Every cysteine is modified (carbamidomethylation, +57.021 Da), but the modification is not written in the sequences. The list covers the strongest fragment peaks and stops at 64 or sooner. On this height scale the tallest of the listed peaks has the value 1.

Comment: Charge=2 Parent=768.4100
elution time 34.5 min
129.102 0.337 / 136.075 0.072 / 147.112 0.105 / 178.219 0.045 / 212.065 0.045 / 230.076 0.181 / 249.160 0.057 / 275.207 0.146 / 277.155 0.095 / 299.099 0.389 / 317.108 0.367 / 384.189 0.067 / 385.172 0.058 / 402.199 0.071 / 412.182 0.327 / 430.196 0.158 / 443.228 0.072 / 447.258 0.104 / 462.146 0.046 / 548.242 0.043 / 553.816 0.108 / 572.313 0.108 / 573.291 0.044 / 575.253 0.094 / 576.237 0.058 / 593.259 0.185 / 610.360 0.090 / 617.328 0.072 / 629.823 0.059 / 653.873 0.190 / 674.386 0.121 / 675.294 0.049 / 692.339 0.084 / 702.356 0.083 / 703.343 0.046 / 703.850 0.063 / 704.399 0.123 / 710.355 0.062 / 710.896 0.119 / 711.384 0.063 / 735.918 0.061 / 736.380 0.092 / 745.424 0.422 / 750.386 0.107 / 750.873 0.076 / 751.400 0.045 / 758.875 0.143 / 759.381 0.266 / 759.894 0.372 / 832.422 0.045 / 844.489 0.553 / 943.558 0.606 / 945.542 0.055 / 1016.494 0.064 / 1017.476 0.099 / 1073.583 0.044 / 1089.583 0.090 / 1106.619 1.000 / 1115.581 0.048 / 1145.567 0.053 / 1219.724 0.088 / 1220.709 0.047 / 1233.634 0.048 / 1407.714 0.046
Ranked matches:
#1 DNSIYVVANIGDKK (very high)
Calculated monoisotopic mass: 1534.7991 Da | Precursor mass error: +4.1 ppm | Matched intensity: 73% | Bond coverage: 11 of 13 | Precursor neutral mass: 1534.805 Da | Stretches of unproven order: N9-I10, G11-D12
Assignments: {"y1-H2O+": 129.10, "Imm-Y": 136.08, "y1+": 147.11, "b2-H2O+": 212.07, "b2+": 230.08, "IY-CO internal": 249.16, "y2+": 275.21, "IY internal": 277.16, "b3-H2O+": 299.10, "b3+": 317.11, "a4+": 402.20, "b4-H2O+": 412.18, "b4+": 430.20, "y4+": 447.26, "y10++": 553.82, "b5-H2O+": 575.25, "b5-NH3+": 576.24, "b5+": 593.26, "y11++": 610.36, "y12++": 653.87, "y6+": 674.39, "b6-NH3+": 675.29, "y13++": 710.90, "y7+": 745.42, "p-NH3++": 759.89, "y8+": 844.49, "y9+": 943.56, "y10-NH3+": 1089.58, "y10+": 1106.62, "y11+": 1219.72}

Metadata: Recorded for this sample: run type: standard. Precursors were fragmented using HCD. Source: synthetic peptides.